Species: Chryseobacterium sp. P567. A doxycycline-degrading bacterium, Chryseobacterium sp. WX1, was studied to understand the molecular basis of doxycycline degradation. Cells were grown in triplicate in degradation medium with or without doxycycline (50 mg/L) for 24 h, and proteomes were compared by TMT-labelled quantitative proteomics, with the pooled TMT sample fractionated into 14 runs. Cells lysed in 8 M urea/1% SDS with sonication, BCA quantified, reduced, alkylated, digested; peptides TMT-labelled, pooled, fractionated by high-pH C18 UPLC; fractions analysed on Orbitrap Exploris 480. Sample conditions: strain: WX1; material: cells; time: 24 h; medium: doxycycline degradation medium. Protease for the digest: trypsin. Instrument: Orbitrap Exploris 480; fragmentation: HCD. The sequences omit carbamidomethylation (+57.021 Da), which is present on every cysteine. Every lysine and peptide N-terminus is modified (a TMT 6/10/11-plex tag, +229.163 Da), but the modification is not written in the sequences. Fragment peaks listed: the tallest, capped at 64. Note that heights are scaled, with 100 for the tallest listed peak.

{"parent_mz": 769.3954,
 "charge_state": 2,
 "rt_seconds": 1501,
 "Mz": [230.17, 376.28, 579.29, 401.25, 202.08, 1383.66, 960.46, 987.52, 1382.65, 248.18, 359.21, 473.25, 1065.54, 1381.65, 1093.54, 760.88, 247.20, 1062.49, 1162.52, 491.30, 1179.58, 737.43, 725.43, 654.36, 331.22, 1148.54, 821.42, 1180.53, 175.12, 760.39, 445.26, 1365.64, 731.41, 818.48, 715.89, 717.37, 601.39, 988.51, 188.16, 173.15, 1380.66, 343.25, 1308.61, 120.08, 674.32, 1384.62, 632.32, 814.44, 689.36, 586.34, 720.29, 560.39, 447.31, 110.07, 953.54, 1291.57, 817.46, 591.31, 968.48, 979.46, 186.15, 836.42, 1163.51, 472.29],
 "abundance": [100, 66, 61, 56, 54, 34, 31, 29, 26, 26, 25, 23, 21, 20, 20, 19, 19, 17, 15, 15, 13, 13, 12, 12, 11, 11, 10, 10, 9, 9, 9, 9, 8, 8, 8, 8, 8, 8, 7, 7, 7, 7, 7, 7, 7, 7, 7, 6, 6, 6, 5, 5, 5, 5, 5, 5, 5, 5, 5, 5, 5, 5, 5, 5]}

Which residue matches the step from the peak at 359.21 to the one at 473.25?
Observed 114.04, residue mass 114.04, matched to asparagine (N).

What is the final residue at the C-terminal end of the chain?
K = lysine.

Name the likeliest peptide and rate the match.
ENPFSNEDK, 99%

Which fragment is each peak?
y1 376.28
y2 491.30
y5 821.42
y6 968.48
y7 1065.54
y8 1179.58
b1 359.21
b2 473.25
b4 717.37
b8 1162.52
a1 331.22
a2 445.26
p-H2O++ 760.39
p-NH3++ 760.88
imm(F) 120.08
tag ion 230.17